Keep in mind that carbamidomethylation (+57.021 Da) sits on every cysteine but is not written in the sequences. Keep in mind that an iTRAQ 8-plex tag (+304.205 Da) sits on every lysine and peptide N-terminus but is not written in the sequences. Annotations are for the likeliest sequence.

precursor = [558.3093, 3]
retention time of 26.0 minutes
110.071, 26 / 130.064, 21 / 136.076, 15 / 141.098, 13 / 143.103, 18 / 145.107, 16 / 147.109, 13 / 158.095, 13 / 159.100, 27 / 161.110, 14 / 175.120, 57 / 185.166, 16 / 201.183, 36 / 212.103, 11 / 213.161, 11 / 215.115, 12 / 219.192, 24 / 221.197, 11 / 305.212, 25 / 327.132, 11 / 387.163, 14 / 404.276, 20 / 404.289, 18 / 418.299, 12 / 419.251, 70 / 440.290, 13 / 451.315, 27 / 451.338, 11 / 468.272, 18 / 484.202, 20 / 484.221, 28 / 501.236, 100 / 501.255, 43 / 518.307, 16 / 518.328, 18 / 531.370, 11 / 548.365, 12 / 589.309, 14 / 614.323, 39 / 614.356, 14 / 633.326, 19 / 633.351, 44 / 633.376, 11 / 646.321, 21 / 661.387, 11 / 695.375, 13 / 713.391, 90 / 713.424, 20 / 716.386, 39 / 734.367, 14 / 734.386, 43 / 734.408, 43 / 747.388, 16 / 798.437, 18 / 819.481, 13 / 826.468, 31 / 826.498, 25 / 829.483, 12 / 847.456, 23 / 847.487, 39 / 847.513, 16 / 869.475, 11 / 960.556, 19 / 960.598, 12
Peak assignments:
158.10	y1-NH3
175.12	y1
212.10	internal PN
305.21	cleaved tag
387.16	y3-NH3
419.25	b1
484.22	y4-NH3
501.24	y4
518.33	b2
614.32	y5
633.35	b3
695.38	y6-H2O
713.39	y6
716.39	b4-H2O
734.41	b4
819.48	a5
826.47	y7
829.48	b5-H2O
847.49	b5
960.56	b6
Shortlist:
1. NVDTLIVIPNDR: near certain
Modified residues: only the fixed ones
Calculated monoisotopic mass: 1671.9462 Da
Matched intensity: 47%
Bond coverage: 9 of 11
Observed mass: 1671.906 Da
Order not fixed by the main ion series: P9-D11

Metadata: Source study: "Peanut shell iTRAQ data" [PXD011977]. In terms of species, the sample is from Arachis hypogaea. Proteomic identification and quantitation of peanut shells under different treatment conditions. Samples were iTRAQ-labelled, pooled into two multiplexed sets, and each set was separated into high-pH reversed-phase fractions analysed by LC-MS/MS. Conditions of this sample: run type: fraction series; material: shell; extract: high-pH reversed-phase peptide fraction; itraq channels: mixed treatment conditions. Proteins were cut into peptides with trypsin. The mass spectrometer was TripleTOF 5600.